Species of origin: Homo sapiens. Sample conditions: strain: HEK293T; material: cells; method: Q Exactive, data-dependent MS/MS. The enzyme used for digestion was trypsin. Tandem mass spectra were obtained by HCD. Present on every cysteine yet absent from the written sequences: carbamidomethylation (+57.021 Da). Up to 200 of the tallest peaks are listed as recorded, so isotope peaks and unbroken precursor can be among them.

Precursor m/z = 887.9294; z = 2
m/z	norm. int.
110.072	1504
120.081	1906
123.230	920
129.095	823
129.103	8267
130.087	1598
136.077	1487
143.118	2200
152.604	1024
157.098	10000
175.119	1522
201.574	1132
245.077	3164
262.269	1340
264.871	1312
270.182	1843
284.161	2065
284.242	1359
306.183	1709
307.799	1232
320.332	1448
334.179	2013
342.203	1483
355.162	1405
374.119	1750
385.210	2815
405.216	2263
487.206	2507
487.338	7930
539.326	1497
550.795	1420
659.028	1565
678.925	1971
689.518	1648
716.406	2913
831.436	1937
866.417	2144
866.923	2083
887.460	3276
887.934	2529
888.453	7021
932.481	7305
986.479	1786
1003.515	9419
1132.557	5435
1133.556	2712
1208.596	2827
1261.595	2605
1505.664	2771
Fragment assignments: 487.338: y4, 716.406: y6, 831.436: y7, 932.481: y8, 1003.515: y9, 1132.557: y10, 1261.595: y11, 1505.664: y13, 157.098: b1, 270.182: b2, 385.210: b3, 130.087: y1-NH3, 986.479: y9-NH3, 129.103: a1, 887.934: precursor++, 245.077: internal DE, 374.119: internal DEE, 487.206: internal LDEE, 1133.556: y10 M+1
Peptide call: (carb)-LLDEEEATDNDLRAK [secure, 99%]
Modifications: carbamylation on the N-terminus
Formula: C72H119N21O31
Matched intensity: 59%
Backbone bonds with an ion: 10 of 14
Organism: Homo sapiens
Neutral mass: 1773.844 Da
Residues whose order the peaks leave open: N10-D11, L12-K15